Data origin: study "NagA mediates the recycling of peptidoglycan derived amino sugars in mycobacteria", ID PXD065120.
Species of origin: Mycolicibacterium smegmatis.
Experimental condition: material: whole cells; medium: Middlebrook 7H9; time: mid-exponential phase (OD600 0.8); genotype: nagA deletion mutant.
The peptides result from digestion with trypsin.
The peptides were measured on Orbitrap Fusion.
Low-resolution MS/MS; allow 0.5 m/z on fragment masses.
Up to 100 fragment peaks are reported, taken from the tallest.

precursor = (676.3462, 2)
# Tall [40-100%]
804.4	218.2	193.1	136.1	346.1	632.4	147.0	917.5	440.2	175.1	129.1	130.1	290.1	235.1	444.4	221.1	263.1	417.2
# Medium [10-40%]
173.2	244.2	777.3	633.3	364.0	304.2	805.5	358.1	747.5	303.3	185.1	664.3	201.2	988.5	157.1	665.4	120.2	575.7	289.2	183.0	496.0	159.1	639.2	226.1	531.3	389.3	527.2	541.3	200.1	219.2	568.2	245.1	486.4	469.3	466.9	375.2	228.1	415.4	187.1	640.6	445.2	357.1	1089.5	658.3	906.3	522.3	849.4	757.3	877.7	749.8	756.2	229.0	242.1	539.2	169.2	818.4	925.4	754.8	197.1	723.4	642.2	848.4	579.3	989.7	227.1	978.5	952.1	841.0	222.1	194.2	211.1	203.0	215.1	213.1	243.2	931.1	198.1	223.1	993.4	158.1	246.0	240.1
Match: DFTALGDTGVLSR - confident, 99%
Monoisotopic mass: 1350.6779 Da
Intensity explained: 26%
Bonds covered: 9 of 12
Order taken from the database: D1-F2, G9-V10, L11-S12
Fragment matches:
Imm-F: 120.2
y1-H2O: 157.1
y1: 175.1
a2: 235.1
b2: 263.1
b3-H2O: 346.1
y3: 375.2
b4-H2O: 417.2
y5: 531.3
y6: 632.4
y6 isotope: 633.3
y7: 747.5
y8: 804.4
y8 isotope: 805.5
y9: 917.5
y10: 988.5
y10 isotope: 989.7
y11: 1089.5